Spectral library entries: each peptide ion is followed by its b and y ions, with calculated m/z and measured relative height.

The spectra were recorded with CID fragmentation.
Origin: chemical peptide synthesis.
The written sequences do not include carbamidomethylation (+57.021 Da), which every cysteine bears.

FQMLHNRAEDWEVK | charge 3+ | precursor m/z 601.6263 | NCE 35
246.1812;0.110 (y2), 276.1343;0.140 (b2), 407.1747;0.040 (b3),
464.2345;0.020 (b7(2+)), 499.7531;0.020 (b8(2+)), 516.7591;0.120 (y8(2+)),
520.2588;0.030 (b4), 561.3031;0.140 (y4), 564.2744;0.050 (b9(2+)),
573.7805;0.180 (y9(2+)), 621.7878;0.130 (b10(2+)), 642.3100;0.200 (y10(2+)),
657.3177;0.040 (b5), 676.3301;0.020 (y5), 698.8521;0.220 (y11(2+)),
714.8275;0.030 (b11(2+)), 764.3723;1.000 (y12(2+)), 771.3607;0.030 (b6),
779.3488;0.690 (b12(2+)), 805.3727;0.010 (y6), 828.4016;0.130 (y13(2+)),
876.4098;0.020 (y7)

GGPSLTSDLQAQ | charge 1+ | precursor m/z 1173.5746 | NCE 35
661.3151;0.120 (y6), 715.3257;0.080 (b8), 762.3629;0.070 (y7),
828.4098;0.250 (b9), 956.4683;0.610 (b10), 1027.5055;1.000 (b11),
1059.5317;0.260 (y10), 1116.5531;0.030 (y11)

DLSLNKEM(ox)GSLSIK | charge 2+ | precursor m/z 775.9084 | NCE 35
316.1503;0.083 (b3), 347.2289;0.125 (y3), 547.3450;0.042 (y5),
561.7948;0.167 (y10(2+)), 604.3665;0.167 (y6), 618.3369;0.167 (y11(2+)),
661.8528;0.625 (y12(2+)), 702.8556;0.042 (b13(2+)), 718.3949;1.000 (y13(2+)),
751.4019;0.167 (y7), 800.4149;0.083 (b7), 880.4445;0.292 (y8),
947.4503;0.042 (b8), 1008.5394;0.208 (y9), 1122.5823;0.250 (y10),
1204.5878;0.042 (b11), 1291.6199;0.042 (b12), 1404.7039;0.083 (b13)